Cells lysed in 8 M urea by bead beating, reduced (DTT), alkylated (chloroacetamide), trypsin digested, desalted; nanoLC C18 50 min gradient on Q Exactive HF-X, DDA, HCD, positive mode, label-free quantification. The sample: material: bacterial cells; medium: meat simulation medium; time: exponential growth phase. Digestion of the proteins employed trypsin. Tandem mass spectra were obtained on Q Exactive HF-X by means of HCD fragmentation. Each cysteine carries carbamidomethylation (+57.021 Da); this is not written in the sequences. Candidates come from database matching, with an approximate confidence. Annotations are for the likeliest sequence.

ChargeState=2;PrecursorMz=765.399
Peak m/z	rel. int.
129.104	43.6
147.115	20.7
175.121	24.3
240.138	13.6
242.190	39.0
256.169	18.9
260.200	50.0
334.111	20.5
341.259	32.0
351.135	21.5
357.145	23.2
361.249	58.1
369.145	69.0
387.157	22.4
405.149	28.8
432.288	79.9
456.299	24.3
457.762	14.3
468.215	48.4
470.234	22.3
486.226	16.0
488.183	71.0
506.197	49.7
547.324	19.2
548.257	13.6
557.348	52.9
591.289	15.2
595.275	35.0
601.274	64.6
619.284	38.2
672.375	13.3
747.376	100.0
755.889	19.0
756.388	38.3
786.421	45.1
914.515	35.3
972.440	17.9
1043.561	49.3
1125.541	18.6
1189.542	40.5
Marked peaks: 175.121 [y1], 1189.542 [y11], 595.275 [y11++], 242.190 [b2], 341.259 [b3], 1125.541 [y11-CH4SO], 756.388 [parent-H2O++]
Assignment: LKVPAGVDDGQQM[Oxidation]R, 60%